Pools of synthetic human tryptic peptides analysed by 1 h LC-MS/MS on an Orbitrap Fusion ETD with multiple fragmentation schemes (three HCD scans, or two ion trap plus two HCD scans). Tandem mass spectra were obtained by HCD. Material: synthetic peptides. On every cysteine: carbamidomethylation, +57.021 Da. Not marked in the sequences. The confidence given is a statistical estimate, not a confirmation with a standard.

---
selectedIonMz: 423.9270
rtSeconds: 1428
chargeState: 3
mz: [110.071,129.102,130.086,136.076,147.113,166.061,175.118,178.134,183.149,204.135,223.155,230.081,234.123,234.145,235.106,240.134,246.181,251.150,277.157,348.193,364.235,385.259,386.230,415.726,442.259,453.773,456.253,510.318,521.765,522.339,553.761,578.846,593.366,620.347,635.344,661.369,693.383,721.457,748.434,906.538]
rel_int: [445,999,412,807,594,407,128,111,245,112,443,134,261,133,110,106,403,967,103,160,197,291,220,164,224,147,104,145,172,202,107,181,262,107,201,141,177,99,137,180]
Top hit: IHIGQKAYIVK (prob. 99%)
Precursor error: -1.0 ppm; Bond coverage: 9 of 10
Annotated peaks: y1 147.113; y2 246.181; y5 593.366; y6 721.457; y8 906.538; y8^2 453.773; y9^2 510.318; y10^2 578.846; y10^3 386.230; b2 251.150; b3 364.235; b7 748.434; b8^2 456.253; y1-H2O 129.102; y1-NH3 130.086; a2 223.155; internal AY 235.106; internal YI 277.157; internal AYI 348.193; immonium H 110.071; immonium Y 136.076